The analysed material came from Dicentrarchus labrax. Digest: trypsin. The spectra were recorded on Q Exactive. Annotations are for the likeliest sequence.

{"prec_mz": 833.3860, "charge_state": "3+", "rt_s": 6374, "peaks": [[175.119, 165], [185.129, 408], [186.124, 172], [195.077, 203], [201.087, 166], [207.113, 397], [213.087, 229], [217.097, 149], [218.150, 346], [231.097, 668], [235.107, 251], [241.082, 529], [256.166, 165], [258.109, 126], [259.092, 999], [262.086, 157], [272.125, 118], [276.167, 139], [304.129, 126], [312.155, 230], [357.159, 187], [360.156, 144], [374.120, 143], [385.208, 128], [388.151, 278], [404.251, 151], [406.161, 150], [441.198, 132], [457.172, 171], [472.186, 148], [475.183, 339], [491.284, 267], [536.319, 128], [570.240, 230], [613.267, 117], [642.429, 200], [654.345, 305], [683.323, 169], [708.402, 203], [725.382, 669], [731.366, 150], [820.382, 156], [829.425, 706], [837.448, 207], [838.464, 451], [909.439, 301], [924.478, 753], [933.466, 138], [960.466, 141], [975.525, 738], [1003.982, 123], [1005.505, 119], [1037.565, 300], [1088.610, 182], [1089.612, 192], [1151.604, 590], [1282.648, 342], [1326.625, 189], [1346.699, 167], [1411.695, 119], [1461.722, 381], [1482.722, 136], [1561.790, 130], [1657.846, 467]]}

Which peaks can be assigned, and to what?
y2: 218.15
y4: 404.25
y5: 491.28
y6: 654.35
y7: 725.38
y8: 838.46
y9: 975.53
y10: 1088.61
y12: 1346.70
y13: 1461.72
y13^2+: 731.37
y15: 1657.85
y15^2+: 829.43
y16^2+: 909.44
b2: 259.09
b3: 406.16
b2-18: 241.08
b3-18: 388.15
b4-18: 475.18
a2: 231.10
int. IA: 185.13
int. FS-28: 207.11
int. FS-18: 217.10
int. FS: 235.11
int. TC[Carbamidomethyl]: 262.09
int. PVD: 312.16
int. C[Carbamidomethyl]PV: 357.16
int. DEE: 374.12
int. PVDE: 441.20
int. C[Carbamidomethyl]PVD: 472.19
int. PVDEE: 570.24
int. PVDEEI: 683.32
y10 iso1: 1089.61

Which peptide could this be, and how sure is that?
EEFSSTC[Carbamidomethyl]PVDEEIHIAYSSVAK (confidence 99%)

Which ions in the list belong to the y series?
y2, y4, y5, y6, y7, y8, y9, y10, y12, y13, y15 and y16.

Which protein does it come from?
Chloride intracellular channel protein (clic1, A0A8P4KKB7), residues 219 to 240.